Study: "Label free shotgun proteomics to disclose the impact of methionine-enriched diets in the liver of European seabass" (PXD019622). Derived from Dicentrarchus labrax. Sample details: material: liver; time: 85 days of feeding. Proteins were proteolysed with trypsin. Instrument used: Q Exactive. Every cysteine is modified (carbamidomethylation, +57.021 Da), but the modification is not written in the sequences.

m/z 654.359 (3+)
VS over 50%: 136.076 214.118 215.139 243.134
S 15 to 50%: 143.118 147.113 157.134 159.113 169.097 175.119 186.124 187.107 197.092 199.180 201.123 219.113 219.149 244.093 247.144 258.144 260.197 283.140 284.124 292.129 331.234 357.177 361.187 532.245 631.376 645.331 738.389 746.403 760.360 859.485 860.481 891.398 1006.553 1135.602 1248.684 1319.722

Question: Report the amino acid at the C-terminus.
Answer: Lysine (K).

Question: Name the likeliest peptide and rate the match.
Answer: LENVSVALEFLDKENIK
Est. probability: 0.99
Other contenders: none found

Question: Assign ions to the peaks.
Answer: 147.113 -> y1, 215.139 -> a2, 243.134 -> b2, 258.144 -> internal-SVA, 260.197 -> y2, 357.177 -> b3, 631.376 -> y5, 746.403 -> y6, 859.485 -> y7, 1006.553 -> y8, 1135.602 -> y9, 1248.684 -> y10, 1319.722 -> y11
Likely interfering peptide: LQQELEDTLMDLDNQR (3+), giving 175.119 -> y1, 532.245 -> y4, 645.331 -> y5, 760.360 -> y6, 891.398 -> y7